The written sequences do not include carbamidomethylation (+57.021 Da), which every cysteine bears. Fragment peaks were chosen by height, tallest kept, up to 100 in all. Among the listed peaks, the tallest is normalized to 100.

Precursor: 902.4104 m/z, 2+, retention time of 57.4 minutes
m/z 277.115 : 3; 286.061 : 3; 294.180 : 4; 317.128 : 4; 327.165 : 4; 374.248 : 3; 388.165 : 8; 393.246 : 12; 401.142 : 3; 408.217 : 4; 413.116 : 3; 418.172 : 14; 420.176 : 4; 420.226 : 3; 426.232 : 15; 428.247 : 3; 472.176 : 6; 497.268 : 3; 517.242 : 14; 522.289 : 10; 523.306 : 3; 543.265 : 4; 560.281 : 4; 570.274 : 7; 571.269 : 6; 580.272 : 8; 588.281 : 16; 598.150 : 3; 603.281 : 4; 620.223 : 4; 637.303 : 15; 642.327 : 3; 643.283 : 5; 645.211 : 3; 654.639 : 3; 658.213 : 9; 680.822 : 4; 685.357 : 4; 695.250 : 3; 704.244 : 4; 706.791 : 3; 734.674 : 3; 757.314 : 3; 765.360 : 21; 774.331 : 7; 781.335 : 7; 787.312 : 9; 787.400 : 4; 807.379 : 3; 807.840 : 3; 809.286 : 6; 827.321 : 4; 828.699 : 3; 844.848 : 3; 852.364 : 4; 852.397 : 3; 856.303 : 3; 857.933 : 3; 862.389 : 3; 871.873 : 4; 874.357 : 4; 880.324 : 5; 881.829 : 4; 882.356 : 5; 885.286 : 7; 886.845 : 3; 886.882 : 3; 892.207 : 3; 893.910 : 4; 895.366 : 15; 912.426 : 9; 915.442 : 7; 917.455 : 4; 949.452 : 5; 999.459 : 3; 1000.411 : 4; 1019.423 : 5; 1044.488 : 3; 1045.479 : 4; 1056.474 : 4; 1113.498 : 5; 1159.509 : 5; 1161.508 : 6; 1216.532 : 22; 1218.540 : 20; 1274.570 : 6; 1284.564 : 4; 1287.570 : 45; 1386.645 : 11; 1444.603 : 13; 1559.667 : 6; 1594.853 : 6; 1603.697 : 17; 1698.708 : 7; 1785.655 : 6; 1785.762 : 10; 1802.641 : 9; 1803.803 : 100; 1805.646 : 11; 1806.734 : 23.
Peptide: TVGCVAGDEETYEVFK (confident, 99%)
Modified residues: only the fixed ones; Precursor error: +1.6 ppm; Matched intensity: 42%; Bond coverage: 11 of 15; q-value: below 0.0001; Order not shown by the fragments: T1-V2, G3-C4, E10-T11, F15-K16
Identified fragments: y2 = 294.180, y3 = 393.246, y4 = 522.289, y5 = 685.357, y7 = 915.442, y8 = 1044.488, y9 = 1159.509, y9²⁺ = 580.272, y10 = 1216.532, y11 = 1287.570, y12 = 1386.645, y14 = 1603.697, b4 = 418.172, b5 = 517.242, b6 = 588.281, b6-H2O = 570.274, b10-H2O = 1000.411, a6 = 560.281, parent-NH3²⁺ = 893.910, parent = 1803.803, internal-VGC = 317.128, internal-GCVA = 388.165

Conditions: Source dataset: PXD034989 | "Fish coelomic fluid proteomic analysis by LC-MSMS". Digestion was done with trypsin. The measurements were made on timsTOF Pro.